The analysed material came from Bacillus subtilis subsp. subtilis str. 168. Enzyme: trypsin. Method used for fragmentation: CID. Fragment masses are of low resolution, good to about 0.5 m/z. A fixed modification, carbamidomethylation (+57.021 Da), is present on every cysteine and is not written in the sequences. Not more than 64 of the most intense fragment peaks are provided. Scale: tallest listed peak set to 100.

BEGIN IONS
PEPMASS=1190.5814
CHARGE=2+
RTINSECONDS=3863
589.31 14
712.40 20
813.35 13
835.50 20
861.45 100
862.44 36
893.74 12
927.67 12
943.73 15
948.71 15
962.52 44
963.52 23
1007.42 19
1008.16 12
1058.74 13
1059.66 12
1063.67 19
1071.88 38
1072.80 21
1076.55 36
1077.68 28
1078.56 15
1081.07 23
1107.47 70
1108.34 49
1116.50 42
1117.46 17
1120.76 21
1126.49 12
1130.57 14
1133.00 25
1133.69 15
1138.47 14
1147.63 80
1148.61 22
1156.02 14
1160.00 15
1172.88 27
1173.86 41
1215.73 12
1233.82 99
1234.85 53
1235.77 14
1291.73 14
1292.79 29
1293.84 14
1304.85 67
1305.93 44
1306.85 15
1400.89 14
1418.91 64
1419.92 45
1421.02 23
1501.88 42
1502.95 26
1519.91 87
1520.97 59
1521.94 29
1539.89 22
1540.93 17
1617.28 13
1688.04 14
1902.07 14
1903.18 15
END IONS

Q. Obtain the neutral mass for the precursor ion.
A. Evaluating 2 × (m/z − 1.00728) gives 2379.148 Da.

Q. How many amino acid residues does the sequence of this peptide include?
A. Residue count: 22.

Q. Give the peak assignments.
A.
- y8, 861.45
- y8 13C, 862.44
- y9, 962.52
- y9 13C, 963.52
- y10, 1076.55
- y10 13C, 1077.68
- b10, 1120.76
- y11-NH3, 1130.57
- y11, 1147.63
- y11 13C, 1148.61
- b11-H2O, 1215.73
- b11, 1233.82
- b11 13C, 1234.85
- b12, 1304.85
- b12 13C, 1305.93
- b13-H2O, 1400.89
- b13, 1418.91
- b13 13C, 1419.92
- b14-H2O, 1501.88
- b14-H2O 13C, 1502.95
- b14, 1519.91
- b14 13C, 1520.97
- b16, 1688.04
- b18, 1902.07
- b18 13C, 1903.18

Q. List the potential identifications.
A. ELLNTLADHLLANTPADVEEAM [99%]